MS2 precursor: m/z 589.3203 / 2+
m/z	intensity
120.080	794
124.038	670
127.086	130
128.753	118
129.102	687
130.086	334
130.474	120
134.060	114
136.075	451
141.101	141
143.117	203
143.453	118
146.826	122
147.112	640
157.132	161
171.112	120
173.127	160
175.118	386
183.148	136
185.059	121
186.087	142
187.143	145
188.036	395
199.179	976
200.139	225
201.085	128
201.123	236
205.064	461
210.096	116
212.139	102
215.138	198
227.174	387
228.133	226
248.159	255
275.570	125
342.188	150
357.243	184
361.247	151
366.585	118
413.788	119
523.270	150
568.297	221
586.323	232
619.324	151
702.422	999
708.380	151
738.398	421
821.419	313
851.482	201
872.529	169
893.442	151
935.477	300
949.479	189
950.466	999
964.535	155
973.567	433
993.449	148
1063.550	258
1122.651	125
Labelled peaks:
  129.102 y1-H2O
  130.086 y1-NH3
  147.112 y1
  205.064 b2
  248.159 y2
  361.247 y3
  702.422 y6
  872.529 y8
  973.567 y9
Top candidate: GM(ox)TGLPMIITK
Confidence: firm
PTMs: oxidation on M2 | Chemical formula: C51H92N12O15S2 | Intensity explained: 25% | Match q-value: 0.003 | Source protein: Cell division cycle protein 23 homolog (mat-3, Q19294) | Species: Caenorhabditis elegans | Neutral mass: 1176.626 Da | Residues the ladder does not order: G1-M2, G4-L5, P6-I8

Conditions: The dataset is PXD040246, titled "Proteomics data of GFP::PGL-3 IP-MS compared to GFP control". Organism: Caenorhabditis elegans. Sample details: material: embryos; treatment: heat stress (26 °C); extract: GFP-Trap immunoprecipitation. Protein digestion was performed with trypsin. Spectra were acquired by HCD fragmentation; the instrument was Orbitrap Exploris 480.